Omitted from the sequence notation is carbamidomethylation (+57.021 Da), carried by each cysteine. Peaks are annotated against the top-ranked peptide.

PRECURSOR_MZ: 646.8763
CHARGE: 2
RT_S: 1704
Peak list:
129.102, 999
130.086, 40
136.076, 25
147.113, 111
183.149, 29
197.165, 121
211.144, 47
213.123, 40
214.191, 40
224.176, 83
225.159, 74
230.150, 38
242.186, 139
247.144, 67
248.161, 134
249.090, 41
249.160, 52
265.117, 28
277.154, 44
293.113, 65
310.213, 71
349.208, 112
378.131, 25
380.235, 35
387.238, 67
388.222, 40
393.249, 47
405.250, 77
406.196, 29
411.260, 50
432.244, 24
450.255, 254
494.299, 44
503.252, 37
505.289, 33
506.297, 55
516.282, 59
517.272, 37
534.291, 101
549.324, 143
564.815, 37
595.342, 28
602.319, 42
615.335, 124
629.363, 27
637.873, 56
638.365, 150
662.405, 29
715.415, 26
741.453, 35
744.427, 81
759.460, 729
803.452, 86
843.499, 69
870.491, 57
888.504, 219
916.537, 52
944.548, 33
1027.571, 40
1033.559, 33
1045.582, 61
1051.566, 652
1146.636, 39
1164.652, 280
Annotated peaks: {"y1-H2O": 129.102, "y1-NH3": 130.086, "imm(Y)": 136.076, "y1": 147.113, "int(PI-CO)": 183.149, "int(PI)": 211.144, "a2": 214.191, "b2-H2O": 224.176, "b2-NH3": 225.159, "y2-H2O": 230.150, "b2": 242.186, "y2": 248.161, "int(LY-CO)": 249.160, "int(YE-CO)": 265.117, "int(LY)": 277.154, "int(YE)": 293.113, "int(PIV)": 310.213, "y3": 349.208, "y7++": 380.235, "b3-H2O": 387.238, "b3-NH3": 388.222, "b3": 405.250, "int(LYE)": 406.196, "int(PIVT)": 411.260, "y4-H2O": 432.244, "y4": 450.255, "int(LYEP)": 503.252, "a4": 506.297, "b4-H2O": 516.282, "b4": 534.291, "y5": 549.324, "b10-H2O++": 564.815, "prec-H2O++": 637.873, "prec-NH3++": 638.365, "y6": 662.405, "y7-H2O": 741.453, "b6": 744.427, "y7": 759.460, "b7": 843.499, "y8-H2O": 870.491, "y8": 888.504, "b8": 944.548, "y9-H2O": 1033.559, "y9": 1051.566, "b10": 1146.636, "y10": 1164.652}
Hits:
1) KLYEPIVTTTK	99%
Mods: none
Intensity explained: 86%
Residues the ladder does not order: none

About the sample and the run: Sample details: run type: standard. These are HCD spectra. These are synthetic peptides, not a digest.